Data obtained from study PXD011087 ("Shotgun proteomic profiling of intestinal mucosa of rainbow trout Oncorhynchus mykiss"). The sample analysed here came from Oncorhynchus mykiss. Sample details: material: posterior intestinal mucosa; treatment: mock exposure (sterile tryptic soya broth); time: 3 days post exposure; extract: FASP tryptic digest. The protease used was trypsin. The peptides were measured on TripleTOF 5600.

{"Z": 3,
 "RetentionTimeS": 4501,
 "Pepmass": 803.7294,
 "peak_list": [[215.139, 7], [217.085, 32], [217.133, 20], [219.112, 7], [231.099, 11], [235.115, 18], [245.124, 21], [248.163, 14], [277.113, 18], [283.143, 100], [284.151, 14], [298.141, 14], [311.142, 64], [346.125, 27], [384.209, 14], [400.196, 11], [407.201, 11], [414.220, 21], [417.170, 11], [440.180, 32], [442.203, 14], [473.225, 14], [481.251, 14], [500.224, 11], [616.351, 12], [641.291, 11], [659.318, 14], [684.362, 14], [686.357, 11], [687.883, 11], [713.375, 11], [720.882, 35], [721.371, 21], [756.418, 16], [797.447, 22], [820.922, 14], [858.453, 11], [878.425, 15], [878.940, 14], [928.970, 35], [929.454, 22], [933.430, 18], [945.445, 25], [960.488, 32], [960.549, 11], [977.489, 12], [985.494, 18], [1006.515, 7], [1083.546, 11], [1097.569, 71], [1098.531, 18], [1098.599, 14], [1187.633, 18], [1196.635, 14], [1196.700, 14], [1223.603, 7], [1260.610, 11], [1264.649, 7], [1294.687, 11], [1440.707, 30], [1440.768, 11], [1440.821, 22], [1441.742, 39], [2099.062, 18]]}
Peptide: YFEITDEAPFVHYLSTFTTK
Certainty: 0.99
Chemical formula: C115H161N23O34; Monoisotopic mass: 2408.1576 Da; Explained intensity: 47%; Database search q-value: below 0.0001; Observed mass: 2408.166 Da
Ions assigned:
  215.139 internal-IT
  217.085 internal-TD
  248.163 y2
  283.143 a2
  298.141 internal-EAP
  311.142 b2
  346.125 internal-TDE
  414.220 internal-HYL
  440.180 b3
  684.362 y6
  720.882 y12^2
  797.447 y7
  820.922 y14^2
  878.425 y15^2
  928.970 y16^2
  985.494 y17^2
  1097.569 y9
  1196.635 y10
  1440.768 y12
  2099.062 y18